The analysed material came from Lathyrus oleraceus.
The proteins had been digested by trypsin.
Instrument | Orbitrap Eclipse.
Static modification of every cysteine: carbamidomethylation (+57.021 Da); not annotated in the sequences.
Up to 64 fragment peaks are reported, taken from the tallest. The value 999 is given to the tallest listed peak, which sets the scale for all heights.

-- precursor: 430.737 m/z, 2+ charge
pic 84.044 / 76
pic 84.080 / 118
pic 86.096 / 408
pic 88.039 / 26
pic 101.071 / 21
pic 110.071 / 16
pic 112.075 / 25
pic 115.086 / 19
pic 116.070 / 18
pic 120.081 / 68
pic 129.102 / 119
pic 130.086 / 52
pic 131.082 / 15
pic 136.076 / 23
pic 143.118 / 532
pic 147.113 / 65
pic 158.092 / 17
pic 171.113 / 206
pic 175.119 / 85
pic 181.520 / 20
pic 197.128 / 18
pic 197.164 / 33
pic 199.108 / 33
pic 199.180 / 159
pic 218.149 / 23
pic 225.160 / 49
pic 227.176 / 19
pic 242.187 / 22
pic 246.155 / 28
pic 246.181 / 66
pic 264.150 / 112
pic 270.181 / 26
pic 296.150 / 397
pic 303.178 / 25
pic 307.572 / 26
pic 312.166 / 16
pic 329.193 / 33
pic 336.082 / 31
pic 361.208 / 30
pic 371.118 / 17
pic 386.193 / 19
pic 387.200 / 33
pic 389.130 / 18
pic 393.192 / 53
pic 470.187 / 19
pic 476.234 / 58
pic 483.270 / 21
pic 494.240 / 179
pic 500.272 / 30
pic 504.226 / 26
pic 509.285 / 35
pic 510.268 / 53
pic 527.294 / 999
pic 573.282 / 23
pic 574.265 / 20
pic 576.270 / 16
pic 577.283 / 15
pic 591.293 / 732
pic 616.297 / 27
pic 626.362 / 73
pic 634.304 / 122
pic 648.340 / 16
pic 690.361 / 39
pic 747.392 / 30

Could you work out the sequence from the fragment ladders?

The precursor ion (m/z 430.737, charge 2+) has a neutral mass of 859.459 Da.

For the y series, read from the C-terminus and start from water plus a proton (19.018):
y1 175.119: +156.101 = R
y2 246.155: +71.036 = A
y3 393.192: +147.037 = M(+15.99)
y4 494.240: +101.048 = T
y5 591.293: +97.053 = P
y6 690.361: +99.068 = V
MH+ minus the last y ion: 170.11 = perhaps A + V, or G + L/I (order unknown)

b-ion series, N-terminus onward, starting at 1.007 (a proton):
b2 171.113: +170.106 = perhaps A + V, or G + L/I (order unknown)
b3 270.181: +99.068 = V

The steps fix (170.106 Da)VPTM(+15.99)AR, where a mass stands for residues that they leave open.

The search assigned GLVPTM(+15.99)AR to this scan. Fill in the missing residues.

GL weighs 170.106, for the gap of 170.106.
Its calculated mass is 859.459 Da, and the precursor gives 859.459.

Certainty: very strong
Interpreted peaks: 527.294 -> y5-CH4SO; 591.293 -> y5; 143.118 -> a2; 86.096 -> imm. L/I; 296.150 -> y5²⁺; 171.113 -> b2; 494.240 -> y4; 264.150 -> y5-CH4SO²⁺; 175.119 -> y1; 626.362 -> y6-CH4SO; 476.234 -> y4-H2O; 393.192 -> y3; 690.361 -> y6; 329.193 -> y3-CH4SO; 199.108 -> int. PT; 246.155 -> y2; 270.181 -> b3; 573.282 -> y5-H2O; 242.187 -> a3; 574.265 -> y5-NH3; 197.128 -> int. VP; 158.092 -> y1-NH3